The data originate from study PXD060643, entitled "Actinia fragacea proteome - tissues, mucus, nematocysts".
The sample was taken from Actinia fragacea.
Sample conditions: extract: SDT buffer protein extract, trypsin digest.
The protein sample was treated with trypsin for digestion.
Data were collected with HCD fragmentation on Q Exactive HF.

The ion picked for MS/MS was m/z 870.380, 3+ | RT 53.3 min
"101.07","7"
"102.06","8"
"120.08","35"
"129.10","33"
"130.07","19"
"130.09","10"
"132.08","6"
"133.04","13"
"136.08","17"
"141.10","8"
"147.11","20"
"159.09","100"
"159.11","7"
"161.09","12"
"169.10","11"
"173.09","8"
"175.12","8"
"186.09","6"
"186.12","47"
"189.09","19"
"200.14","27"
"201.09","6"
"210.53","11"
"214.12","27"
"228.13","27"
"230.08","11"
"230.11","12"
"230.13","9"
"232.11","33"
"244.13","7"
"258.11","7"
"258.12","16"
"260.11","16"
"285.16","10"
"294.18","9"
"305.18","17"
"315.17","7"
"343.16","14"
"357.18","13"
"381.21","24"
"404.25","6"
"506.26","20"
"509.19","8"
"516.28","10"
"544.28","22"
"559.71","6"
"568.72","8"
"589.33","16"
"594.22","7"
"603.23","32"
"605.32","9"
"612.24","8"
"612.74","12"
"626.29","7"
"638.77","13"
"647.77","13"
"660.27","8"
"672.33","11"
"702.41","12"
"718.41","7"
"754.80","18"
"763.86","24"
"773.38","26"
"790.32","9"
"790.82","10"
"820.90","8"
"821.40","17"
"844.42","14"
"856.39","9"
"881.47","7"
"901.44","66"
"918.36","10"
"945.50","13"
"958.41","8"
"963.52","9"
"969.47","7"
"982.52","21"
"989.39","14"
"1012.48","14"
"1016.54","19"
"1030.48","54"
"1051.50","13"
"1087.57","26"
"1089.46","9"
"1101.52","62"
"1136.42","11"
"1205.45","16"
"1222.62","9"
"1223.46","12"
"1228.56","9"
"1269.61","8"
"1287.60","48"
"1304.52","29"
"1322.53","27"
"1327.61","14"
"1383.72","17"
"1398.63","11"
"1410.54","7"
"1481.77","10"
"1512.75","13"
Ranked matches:
* TSFENSHDAM(+15.99)SVWAEGATQYSFK - 0.99
Mods: oxidation on M10 | Formula: C114H161N29O40S | Calculated monoisotopic mass: 2608.1176 Da | Share of listed intensity explained: 54% | Cleavages seen: 16 of 22 | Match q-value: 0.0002 | Protein match: Uncharacterized protein LOC116292207 (LOC116292207, A0A6P8HHL5) | Residues: 157-179 | Residues whose order the peaks leave open: T1-S2, F3-D8
Peak assignments: 101.07 (Imm-Q), 102.06 (Imm-E), 120.08 (Imm-F), 129.10 (y1-H2O+), 130.09 (y1-NH3+), 136.08 (Imm-Y), 147.11 (y1+), 159.09 (Imm-W), 161.09 (a2+), 173.09 (int. AT), 189.09 (b2+), 201.09 (int. AE), 230.11 (int. TQ), 230.13 (int. WA-CO), 258.11 (int. AEG), 258.12 (int. WA), 294.18 (y2+), 381.21 (y3+), 544.28 (y4+), 559.71 (b10-H2O++), 568.72 (b10++), 603.23 (b11-H2O++), 612.24 (b11++), 612.74 (b11++ isotope), 672.33 (y5+), 754.80 (b13++), 773.38 (y6+), 790.32 (b14++), 790.82 (b14++ isotope), 844.42 (y7+), 901.44 (y8+), 918.36 (b8+), 989.39 (b9+), 1012.48 (y9-H2O+), 1030.48 (y9+), 1101.52 (y10+), 1136.42 (b10+), 1205.45 (b11-H2O+), 1223.46 (b11+), 1287.60 (y11+), 1304.52 (b12-H2O+), 1322.53 (b12+)